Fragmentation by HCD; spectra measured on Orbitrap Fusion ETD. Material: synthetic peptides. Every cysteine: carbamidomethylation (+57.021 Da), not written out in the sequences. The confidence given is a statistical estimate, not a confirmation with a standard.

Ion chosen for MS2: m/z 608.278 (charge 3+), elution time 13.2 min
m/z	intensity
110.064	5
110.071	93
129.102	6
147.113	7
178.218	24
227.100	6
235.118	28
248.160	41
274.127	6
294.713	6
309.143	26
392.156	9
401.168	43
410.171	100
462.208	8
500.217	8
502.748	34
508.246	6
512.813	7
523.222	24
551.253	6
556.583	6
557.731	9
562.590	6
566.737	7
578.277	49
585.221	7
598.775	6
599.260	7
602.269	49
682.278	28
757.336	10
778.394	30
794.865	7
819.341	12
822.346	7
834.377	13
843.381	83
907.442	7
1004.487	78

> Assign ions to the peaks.
410.171: b8^2+ | 110.071: imm. H | 843.381: y17^2+ | 1004.487: y10 | 578.277: y6 | 602.269: p-H2O^3+ | 401.168: b8-H2O^2+ | 248.160: y2 | 502.748: y10^2+ | 778.394: y8 | 235.118: b2 | 309.143: b6^2+ | 523.222: b10^2+ | 834.377: y17-H2O^2+ | 819.341: b8 | 557.731: b11-H2O^2+ | 462.208: b5-H2O | 794.865: y16^2+ | 147.113: y1 | 599.260: b6-H2O | 566.737: b11^2+ | 907.442: y9 | 562.590: y17^3+ | 129.102: y1-H2O | 551.253: y11-H2O^2+ | 227.100: internal-PE

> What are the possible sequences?
HPSSAHSDPESLGGTDTK (near certain)